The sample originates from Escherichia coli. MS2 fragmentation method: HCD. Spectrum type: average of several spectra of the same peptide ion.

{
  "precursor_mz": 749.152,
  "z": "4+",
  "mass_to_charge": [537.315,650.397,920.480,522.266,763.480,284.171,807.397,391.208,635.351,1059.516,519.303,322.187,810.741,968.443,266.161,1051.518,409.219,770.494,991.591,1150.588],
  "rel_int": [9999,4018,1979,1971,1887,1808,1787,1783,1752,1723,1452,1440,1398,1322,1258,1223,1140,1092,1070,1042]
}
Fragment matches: 284.171 y2 +HK, 537.315 y5 +PGV, 650.397 y6 +I, 763.480 y7 +I, 991.591 y9 +DL, 322.187 b3 +ALH, 522.266 b5 +EA, 635.351 b6 +I, 807.397 b8 +GD, 920.480 b9 +I, 1051.518 b10 +M, 1150.588 b11 +V, 1059.516 b21++, 266.161 y2-H2O, 391.208 int(PGVH)
Candidate peptides:
1) ALHEAIGDIMVSVHTGNGSIDLIIPGVHK | 0.90
Formula: C132H217N37O40S; Calculated mass: 2992.5804 Da; Residues the ladder does not order: A1-H3, E4-A5, G7-D8, S12-I20, P25-V27, H28-K29